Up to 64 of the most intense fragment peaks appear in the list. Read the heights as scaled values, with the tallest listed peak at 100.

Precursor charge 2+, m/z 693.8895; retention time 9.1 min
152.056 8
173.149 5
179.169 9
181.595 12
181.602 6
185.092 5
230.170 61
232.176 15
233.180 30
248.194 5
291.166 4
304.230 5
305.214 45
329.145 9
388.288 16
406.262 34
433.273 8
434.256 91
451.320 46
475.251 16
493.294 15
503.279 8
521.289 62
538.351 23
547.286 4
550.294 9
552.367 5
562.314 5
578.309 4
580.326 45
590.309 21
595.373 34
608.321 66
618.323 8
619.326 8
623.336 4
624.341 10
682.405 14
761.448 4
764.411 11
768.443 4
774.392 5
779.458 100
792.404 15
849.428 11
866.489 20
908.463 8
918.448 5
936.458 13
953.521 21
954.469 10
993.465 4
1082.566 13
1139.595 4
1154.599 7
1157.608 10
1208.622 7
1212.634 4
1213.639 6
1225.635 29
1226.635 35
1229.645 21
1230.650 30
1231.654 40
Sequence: [TMTpro]-ESSPSGSK[TMTpro]
Conf.: 99%
Molecular formula: C46[13C]14H101N11[15N]4O21
Theoretical neutral mass: 1385.7648 Da
Precursor error: -0.2 ppm
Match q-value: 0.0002
Organism: Mus musculus
Order not fixed by the main ion series: none
Peaks accounted for: y5 779.458 | b1 434.256 | b3 608.321 | b2 521.289 | y1 451.320 | a3 580.326 | cleaved tag 305.214 | a1 406.262 | y3 595.373 | y2 538.351 | b3-H2O 590.309 | y7 953.521 | y6 866.489 | a2 493.294 | b5 792.404 | y4 682.405 | b7 936.458 | b6 849.428 | a5 764.411 | internal SPSG 329.145 | b2-H2O 503.279 | a7 908.463 | internal SP 185.092 | b5-H2O 774.392 | b7-H2O 918.448 | y5-H2O 761.448

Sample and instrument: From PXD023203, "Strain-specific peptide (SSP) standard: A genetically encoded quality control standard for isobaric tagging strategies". The sample was prepared from Mus musculus. Experimental condition: material: liver; mixed channels: liver from 8 mouse strains (129S1/SvImJ, A/J, C57BL/6J, CAST/EiJ, NOD/ShiLtJ, NZO/HlLtJ, PWK/PhJ, WSB/EiJ). Proteins were proteolysed with trypsin. The peptide ions were fragmented by HCD; the mass spectrometer was Orbitrap Eclipse.